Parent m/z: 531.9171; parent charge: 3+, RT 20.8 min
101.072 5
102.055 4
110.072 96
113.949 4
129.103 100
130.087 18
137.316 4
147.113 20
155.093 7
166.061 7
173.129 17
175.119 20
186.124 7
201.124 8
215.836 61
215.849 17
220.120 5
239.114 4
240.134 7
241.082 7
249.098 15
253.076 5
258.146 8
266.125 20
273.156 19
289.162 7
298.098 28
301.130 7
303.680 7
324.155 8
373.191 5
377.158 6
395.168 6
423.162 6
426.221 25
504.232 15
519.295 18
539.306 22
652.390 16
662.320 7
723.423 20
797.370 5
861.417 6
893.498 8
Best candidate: C(cam)HTTHSM(ox)ALIHNR
Confidence in the match: 99%
Competing matches: none in contention
Modified residues: carbamidomethylation on C1 and oxidation on M7
Elemental formula: C64H104N24O20S2
Precursor mass error: -0.3 ppm
Matched intensity: 35%
Protein's organism: Homo sapiens
Neutral mass: 1592.729 Da
Ions assigned:
101.072 5 ?
102.055 4 ?
110.072 96 imm(H)
113.949 4 ?
129.103 100 ?
130.087 18 ?
137.316 4 ?
147.113 20 ?
155.093 7 ?
166.061 7 ?
173.129 17 ?
175.119 20 y1
186.124 7 ?
201.124 8 ?
215.836 61 ?
215.849 17 ?
220.120 5 ?
239.114 4 ?
240.134 7 ?
241.082 7 ?
249.098 15 ?
253.076 5 ?
258.146 8 ?
266.125 20 ?
273.156 19 ?
289.162 7 y2
298.098 28 b2
301.130 7 ?
303.680 7 ?
324.155 8 ?
373.191 5 ?
377.158 6 ?
395.168 6 ?
423.162 6 ?
426.221 25 y3
504.232 15 ?
519.295 18 ?
539.306 22 y4
652.390 16 y5
662.320 7 ?
723.423 20 y6
797.370 5 parent++
861.417 6 ?
893.498 8 y8-CH4SO

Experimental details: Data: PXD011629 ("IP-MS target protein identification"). Monoclonal antibodies were used to immunoprecipitate their target proteins from cell culture extracts, maize or zebrafish tissue lysates. The specific bands, identified by comparison with a negative antibody control on SDS-PAGE and Western blot, were excised and analysed by LC-MS/MS to identify the antigen. Digestion was done with trypsin. Which fragmentation method? HCD.